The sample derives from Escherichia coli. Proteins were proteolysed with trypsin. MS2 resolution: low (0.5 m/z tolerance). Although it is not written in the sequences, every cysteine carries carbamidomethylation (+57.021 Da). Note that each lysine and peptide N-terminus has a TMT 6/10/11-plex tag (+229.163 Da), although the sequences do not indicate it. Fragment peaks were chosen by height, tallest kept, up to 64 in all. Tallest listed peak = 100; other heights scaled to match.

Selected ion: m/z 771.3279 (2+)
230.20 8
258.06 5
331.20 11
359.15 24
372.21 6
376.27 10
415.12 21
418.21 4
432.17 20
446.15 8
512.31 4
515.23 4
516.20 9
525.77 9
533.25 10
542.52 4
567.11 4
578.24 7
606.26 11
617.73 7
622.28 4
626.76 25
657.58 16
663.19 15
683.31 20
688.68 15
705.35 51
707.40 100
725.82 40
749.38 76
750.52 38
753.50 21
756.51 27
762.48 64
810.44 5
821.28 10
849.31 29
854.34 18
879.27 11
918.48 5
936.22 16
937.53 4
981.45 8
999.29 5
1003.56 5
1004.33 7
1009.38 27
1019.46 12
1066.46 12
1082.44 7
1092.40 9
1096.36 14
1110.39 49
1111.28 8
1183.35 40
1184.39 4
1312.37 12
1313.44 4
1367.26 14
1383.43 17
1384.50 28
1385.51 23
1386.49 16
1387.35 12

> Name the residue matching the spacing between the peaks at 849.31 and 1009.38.
The gap is 160.07, which matches cysteine (C) with carbamidomethylation, residue mass 160.03.

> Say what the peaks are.
432.17,y(3)
533.25,y(4)
879.27,y(6)
936.22,y(7)
1096.36,y(8)
1183.35,y(9)
359.15,b(1)
446.15,b(2)
606.26,b(3)
663.19,b(4)
849.31,b(5)
1009.38,b(6)
1110.39,b(7)
415.12,y(3)-NH3
515.23,y(4)-H2O
516.20,y(4)-NH3
1092.40,b(7)-H2O
331.20,a(1)
418.21,a(2)
578.24,a(3)
821.28,a(5)
981.45,a(6)
1082.44,a(7)
762.48,parent-H2O 2+
1111.28,b(7) isotope
1184.39,y(9) isotope

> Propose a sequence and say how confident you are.
ESCGWCTPCR (secure, 99%)